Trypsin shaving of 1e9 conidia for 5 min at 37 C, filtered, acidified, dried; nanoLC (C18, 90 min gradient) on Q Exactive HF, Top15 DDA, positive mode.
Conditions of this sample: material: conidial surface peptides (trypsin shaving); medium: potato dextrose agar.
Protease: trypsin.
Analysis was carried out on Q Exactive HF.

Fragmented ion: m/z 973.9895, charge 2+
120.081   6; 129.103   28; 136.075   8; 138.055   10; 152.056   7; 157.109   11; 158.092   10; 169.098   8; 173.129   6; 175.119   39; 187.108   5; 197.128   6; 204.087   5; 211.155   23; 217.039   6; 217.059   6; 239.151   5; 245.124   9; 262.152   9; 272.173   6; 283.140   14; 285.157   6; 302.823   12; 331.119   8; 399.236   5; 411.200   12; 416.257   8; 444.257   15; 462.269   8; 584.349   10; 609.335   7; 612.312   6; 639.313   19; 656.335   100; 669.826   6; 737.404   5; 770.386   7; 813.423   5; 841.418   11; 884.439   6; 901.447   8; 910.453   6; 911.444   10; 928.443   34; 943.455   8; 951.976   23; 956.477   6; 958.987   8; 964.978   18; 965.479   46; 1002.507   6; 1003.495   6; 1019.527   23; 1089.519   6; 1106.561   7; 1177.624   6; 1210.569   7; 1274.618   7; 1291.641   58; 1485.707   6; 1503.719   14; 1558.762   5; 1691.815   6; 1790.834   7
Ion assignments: 175.119 y1 | 262.152 y2 | 462.269 y4 | 609.335 y5 | 737.404 y6 | 1019.527 y9 | 1106.561 y10 | 1291.641 y12 | 1503.719 y14 | 1691.815 y16 | 444.257 b4 | 656.335 b6 | 770.386 b7 | 841.418 b8 | 928.443 b9 | 1210.569 b12 | 669.826 b13^2 | 1485.707 b14 | 157.109 y1-H2O | 158.092 y1-NH3 | 245.124 y2-NH3 | 1002.507 y9-NH3 | 1089.519 y10-NH3 | 1274.618 y12-NH3 | 239.151 b2-NH3 | 639.313 b6-NH3 | 813.423 a8 | 964.978 p-H2O^2 | 965.479 p-NH3^2 | 169.098 internal-VS-H2O | 187.108 internal-VS | 283.140 internal-PGQ | 411.200 internal-PGQQ | 120.081 imm F
Likeliest peptide: RVSTPDNASPGQQFTVSR 0.99
Chemical formula: C81H131N27O29; Theoretical neutral mass: 1945.9606 Da; Matched intensity: 68%; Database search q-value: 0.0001; Measured neutral mass: 1945.964 Da; Termini: one end was not made by the enzyme